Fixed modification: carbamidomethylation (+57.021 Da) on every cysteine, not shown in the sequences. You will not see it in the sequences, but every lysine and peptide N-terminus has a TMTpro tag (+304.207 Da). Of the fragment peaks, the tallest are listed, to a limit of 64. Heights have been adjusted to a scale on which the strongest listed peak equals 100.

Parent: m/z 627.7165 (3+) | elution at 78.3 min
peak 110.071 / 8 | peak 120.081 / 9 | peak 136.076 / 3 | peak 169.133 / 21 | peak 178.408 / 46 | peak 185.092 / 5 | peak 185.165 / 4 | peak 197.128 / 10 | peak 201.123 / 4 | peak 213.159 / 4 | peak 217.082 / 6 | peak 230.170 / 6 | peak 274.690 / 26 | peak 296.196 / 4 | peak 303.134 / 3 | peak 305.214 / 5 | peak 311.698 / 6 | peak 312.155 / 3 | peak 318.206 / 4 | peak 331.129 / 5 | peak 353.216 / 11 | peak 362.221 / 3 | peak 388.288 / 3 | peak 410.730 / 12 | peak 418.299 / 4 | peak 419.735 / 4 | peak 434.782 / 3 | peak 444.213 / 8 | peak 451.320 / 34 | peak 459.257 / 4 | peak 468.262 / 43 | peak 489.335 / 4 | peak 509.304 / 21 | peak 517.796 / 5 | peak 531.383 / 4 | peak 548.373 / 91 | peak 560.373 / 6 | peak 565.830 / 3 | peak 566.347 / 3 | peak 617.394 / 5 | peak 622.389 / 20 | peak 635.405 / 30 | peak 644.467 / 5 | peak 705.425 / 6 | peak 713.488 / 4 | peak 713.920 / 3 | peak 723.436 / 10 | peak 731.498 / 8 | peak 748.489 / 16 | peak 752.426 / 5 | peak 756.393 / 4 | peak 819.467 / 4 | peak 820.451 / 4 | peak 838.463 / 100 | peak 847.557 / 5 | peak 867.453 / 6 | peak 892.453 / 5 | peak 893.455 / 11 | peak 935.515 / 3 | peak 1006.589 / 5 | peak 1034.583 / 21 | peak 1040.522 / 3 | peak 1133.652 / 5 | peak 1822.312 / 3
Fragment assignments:
- y1, 451.320
- y2, 548.373
- y2 2+, 274.690
- y3, 635.405
- y3 2+, 318.206
- y4, 748.489
- y5, 847.557
- b2, 509.304
- b3, 622.389
- b4, 723.436
- b5, 838.463
- b6, 935.515
- b7, 1034.583
- b8, 1133.652
- y3-H2O, 617.394
- b4-H2O, 705.425
- b5-H2O, 820.451
- a7, 1006.589
- int PV-CO, 169.133
- int SP, 185.092
- int VL-CO, 185.165
- int PV, 197.128
- int LS, 201.123
- int VL, 213.159
- int TD, 217.082
- int PVV, 296.196
- int DPV, 312.155
- imm. F, 120.081
- intact tag, 305.214
Suggested sequence: GFITDPVVLSPK [almost certain, 99%]
Mods: only the fixed ones | Formula: C76[13C]14H147N15[15N]4O23 | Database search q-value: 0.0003 | Protein match: Inosine-5'-monophosphate dehydrogenase 2 (IMPDH2, P12268) | Position in protein: 113-124 | Precursor neutral mass: 1880.128 Da | Order not shown by the fragments: G1-F2

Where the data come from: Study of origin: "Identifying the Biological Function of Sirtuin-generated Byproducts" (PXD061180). The sample is from Homo sapiens. Sample details: strain: HCT116; material: cell lysate; extract: soluble fraction after 48-58 °C heat gradient; multiplexed treatments: water control, O-acetyl-ADP-ribose, ADP-ribose, nicotinamide, NAD, AMP (1 mM each). Peptides were produced with trypsin as the protease. Run on Orbitrap Fusion Lumos, fragmented with HCD.